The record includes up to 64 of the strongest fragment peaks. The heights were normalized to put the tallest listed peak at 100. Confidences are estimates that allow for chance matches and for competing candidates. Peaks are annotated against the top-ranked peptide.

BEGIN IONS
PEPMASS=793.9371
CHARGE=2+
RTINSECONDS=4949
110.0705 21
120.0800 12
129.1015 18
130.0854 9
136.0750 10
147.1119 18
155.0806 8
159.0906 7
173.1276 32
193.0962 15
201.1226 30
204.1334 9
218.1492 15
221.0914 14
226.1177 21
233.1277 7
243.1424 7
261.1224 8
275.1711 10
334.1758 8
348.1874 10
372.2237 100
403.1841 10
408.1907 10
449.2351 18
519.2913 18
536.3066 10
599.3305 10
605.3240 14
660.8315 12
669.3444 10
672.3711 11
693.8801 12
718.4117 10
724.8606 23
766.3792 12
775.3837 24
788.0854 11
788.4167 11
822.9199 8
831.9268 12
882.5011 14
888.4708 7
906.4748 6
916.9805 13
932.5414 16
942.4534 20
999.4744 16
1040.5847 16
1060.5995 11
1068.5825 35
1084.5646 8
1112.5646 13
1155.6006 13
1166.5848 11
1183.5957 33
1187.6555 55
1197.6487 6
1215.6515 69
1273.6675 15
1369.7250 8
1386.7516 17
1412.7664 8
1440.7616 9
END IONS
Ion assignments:
y1 +K	147.1119
y2 +A	218.1492
y3 +G	275.1711
y4 +P	372.2237
y5 +F	519.2913
y9^2	536.3066
y11 +SD	1273.6675
y12 +I	1386.7516
y12^2	693.8801
b2 +TV	201.1226
b6	672.3711
b8 +PL	882.5011
b9 +W	1068.5825
b10 +F	1215.6515
b12 +PG	1369.7250
b13 +A	1440.7616
y1-H2O	129.1015
y1-NH3	130.0854
b10-H2O	1197.6487
a2	173.1276
a9	1040.5847
a10	1187.6555
a13	1412.7664
internal-PG	155.0806
internal-PGA	226.1177
Imm-F	120.0800
Imm-W	159.0906
Sequence: TVISDRPLWFPGAK (very high)
Molecular formula: C75H115N19O19 | Theoretical neutral mass: 1585.8617 Da | Bonds covered: 10 of 13 | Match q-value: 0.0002 | Observed mass: 1585.860 Da | Stretches of unproven order: T1-V2, S4-D5, P7-L8

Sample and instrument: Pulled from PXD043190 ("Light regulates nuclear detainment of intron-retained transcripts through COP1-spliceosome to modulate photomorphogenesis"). Source species: Arabidopsis thaliana. The study asks how light and the E3 ligase COP1 control intron retention and nuclear detainment of intron-retained transcripts through the spliceosome during Arabidopsis seedling photomorphogenesis. For this proteomics part, tagged dominant cop1-6 suppressor proteins (DCS1–DCS6) were immunoprecipitated from overexpression lines, and co-purified proteins were identified to define the DCS interactomes and their links to the spliceosome. Conditions of this sample: genotype: DCS3 overexpression (HA tag); treatment: immunoprecipitation bait DCS3 (HA tag). The protease used was trypsin. The fragmentation method was HCD, and the measurements were made on Orbitrap Fusion.